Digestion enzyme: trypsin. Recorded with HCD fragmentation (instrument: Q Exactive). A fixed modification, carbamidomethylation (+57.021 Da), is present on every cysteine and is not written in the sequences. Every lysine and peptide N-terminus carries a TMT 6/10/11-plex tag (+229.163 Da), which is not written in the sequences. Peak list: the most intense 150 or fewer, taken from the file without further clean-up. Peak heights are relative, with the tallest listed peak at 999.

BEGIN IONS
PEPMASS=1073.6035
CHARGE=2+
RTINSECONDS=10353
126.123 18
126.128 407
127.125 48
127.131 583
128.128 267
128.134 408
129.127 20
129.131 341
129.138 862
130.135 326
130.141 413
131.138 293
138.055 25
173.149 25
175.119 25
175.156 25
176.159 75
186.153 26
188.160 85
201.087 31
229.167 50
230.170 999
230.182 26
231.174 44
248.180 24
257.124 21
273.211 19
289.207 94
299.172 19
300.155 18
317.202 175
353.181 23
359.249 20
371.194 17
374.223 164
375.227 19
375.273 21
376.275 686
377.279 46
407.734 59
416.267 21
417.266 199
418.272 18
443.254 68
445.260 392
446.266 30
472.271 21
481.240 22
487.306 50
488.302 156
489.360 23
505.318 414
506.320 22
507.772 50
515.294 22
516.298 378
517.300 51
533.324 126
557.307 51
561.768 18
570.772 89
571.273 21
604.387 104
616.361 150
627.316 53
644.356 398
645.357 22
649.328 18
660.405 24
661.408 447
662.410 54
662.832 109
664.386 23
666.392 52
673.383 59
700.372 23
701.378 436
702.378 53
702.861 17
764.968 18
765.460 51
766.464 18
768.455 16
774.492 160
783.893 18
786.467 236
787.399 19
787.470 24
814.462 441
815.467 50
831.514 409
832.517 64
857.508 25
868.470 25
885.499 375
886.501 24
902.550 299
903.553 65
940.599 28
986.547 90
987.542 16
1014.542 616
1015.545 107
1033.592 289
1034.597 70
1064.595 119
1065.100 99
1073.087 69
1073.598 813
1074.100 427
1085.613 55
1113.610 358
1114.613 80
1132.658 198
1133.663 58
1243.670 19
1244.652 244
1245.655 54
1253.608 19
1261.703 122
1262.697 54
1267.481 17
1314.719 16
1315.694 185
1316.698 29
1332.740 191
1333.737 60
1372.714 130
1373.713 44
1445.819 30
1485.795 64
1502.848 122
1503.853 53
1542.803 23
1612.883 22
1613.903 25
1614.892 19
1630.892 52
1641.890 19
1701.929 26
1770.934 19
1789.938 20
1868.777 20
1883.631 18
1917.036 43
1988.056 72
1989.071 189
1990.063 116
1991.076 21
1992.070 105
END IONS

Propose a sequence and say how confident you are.
  SGAAQGLAEVMAGLGVEK - 99%

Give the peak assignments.
126.123 is reporter ion | 126.128 is reporter ion | 127.125 is reporter ion | 127.131 is reporter ion | 128.128 is reporter ion | 128.134 is reporter ion | 129.127 is reporter ion | 129.131 is reporter ion | 129.138 is reporter ion | 130.135 is reporter ion | 130.141 is reporter ion | 131.138 is reporter ion | 201.087 is internal-AE | 230.170 is whole tag | 231.174 is whole tag 13C | 257.124 is internal-AQG | 289.207 is a1 | 299.172 is internal-QGL | 300.155 is internal-AEV | 317.202 is b1 | 359.249 is y1-NH3 | 371.194 is internal-GLAE | 374.223 is b2 | 375.227 is b2 13C | 376.275 is y1 | 377.279 is y1 13C | 417.266 is a3 | 418.272 is a3 13C | 445.260 is b3 | 446.266 is b3 13C | 487.306 is y2-H2O | 488.302 is a4 | 505.318 is y2 | 506.320 is y2 13C | 516.298 is b4 | 517.300 is b4 13C | 604.387 is y3 | 616.361 is a5 | 644.356 is b5 | 645.357 is b5 13C | 661.408 is y4 | 662.410 is y4 13C | 673.383 is a6 | 701.378 is b6 | 702.378 is b6 13C | 774.492 is y5 | 786.467 is a7 | 787.470 is a7 13C | 814.462 is b7 | 815.467 is b7 13C | 831.514 is y6 | 832.517 is y6 13C | 857.508 is a8 | 868.470 is b8-NH3 | 885.499 is b8 | 886.501 is b8 13C | 902.550 is y7 | 903.553 is y7 13C | 986.547 is a9 | 987.542 is a9 13C | 1014.542 is b9 | 1015.545 is b9 13C | 1033.592 is y8 | 1034.597 is y8 13C | 1064.595 is prec-H2O^2+ | 1065.100 is prec-H2O^2+ 13C | 1073.598 is prec^2+ | 1074.100 is prec^2+ 13C | 1085.613 is a10 | 1113.610 is b10 | 1114.613 is b10 13C | 1132.658 is y9 | 1133.663 is y9 13C | 1244.652 is b11 | 1245.655 is b11 13C | 1261.703 is y10 | 1262.697 is y10 13C | 1314.719 is y11-H2O | 1315.694 is b12 | 1316.698 is b12 13C | 1332.740 is y11 | 1333.737 is y11 13C | 1372.714 is b13 | 1373.713 is b13 13C | 1445.819 is y12 | 1485.795 is b14 | 1502.848 is y13 | 1503.853 is y13 13C | 1542.803 is b15 | 1612.883 is y14-H2O | 1630.892 is y14 | 1641.890 is b16 | 1701.929 is y15 | 1770.934 is b17